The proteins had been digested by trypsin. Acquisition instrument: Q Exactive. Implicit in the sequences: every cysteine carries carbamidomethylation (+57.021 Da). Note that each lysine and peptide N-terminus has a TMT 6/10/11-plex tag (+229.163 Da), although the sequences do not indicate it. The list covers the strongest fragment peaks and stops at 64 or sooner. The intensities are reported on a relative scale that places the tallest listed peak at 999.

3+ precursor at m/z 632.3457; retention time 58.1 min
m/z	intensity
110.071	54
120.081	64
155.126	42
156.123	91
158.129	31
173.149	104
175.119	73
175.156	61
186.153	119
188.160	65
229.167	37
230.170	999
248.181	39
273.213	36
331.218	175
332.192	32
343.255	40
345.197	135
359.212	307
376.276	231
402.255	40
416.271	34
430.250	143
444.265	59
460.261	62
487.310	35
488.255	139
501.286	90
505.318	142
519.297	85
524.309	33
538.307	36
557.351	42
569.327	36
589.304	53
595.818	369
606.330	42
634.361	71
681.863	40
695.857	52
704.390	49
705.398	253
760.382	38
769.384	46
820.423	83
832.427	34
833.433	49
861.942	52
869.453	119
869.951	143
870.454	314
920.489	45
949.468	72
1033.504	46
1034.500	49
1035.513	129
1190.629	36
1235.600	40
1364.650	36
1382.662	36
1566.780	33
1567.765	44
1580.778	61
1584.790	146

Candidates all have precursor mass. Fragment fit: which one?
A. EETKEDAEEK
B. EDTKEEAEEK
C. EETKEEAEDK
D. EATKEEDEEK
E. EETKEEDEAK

(A)
Matching the b and y ions to the spectrum gives 15 for A, 9 for B, 9 for C, 7 for D and 9 for E.

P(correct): 99%
Peak assignments:
whole tag: 230.170
a1: 331.218
b1: 359.212
y1: 376.276
a2: 460.261
y2-H2O: 487.310
b2: 488.255
y2: 505.318
b5++: 538.307
b3: 589.304
b6++: 595.818
y3: 634.361
b8++: 695.857
y8++: 704.390
y4: 705.398
b9++: 760.382
y5: 820.423
y6: 949.468
b6: 1190.629